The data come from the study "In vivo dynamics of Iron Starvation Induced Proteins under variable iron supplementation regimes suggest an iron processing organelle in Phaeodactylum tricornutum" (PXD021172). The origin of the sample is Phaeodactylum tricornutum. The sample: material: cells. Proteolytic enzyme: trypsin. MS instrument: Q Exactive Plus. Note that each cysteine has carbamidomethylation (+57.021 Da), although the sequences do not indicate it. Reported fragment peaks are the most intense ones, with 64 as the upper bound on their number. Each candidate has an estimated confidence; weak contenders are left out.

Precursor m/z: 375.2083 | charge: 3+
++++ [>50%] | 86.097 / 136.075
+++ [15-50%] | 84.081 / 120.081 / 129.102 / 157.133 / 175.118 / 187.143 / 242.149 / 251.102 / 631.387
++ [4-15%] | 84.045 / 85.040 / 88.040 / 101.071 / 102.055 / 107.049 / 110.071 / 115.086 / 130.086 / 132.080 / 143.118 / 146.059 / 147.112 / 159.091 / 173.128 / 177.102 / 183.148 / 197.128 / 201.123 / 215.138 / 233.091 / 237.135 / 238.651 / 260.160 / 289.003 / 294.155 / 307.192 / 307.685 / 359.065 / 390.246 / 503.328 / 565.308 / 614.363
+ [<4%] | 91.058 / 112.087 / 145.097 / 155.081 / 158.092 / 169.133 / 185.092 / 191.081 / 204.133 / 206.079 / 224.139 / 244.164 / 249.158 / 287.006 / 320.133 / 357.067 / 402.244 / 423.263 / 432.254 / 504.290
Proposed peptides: {"DYTIQLSKR": "99%"}
Formula: C49H82N14O16; Share of listed intensity explained: 59%; Cleavages seen: 5 of 8; From protein: 60S ribosomal protein L31 (PTTT1_LOCUS38101, A0A8J9TTG2); Taxon: Phaeodactylum tricornutum; Stretches of unproven order: D1-Y2, T3-I4, S7-K8
Annotation:
ion	m/z
y1	175.12
y3	390.25
y4	503.33
y5	631.39
y7++	423.26
y1-NH3	158.09
y5-NH3	614.36
y5-H2O++	307.19
y5-NH3++	307.69
a1	88.04
a2	251.10
internal LS-CO	173.13
internal TI-CO	187.14
internal TI-H2O	197.13
internal LS	201.12
internal TI	215.14
internal IQ	242.15
Q-NH3 immonium	84.05
K-NH3 immonium	84.08
L/I immonium	86.10
Q immonium	101.07
R-NH3 immonium	112.09
Y immonium	136.08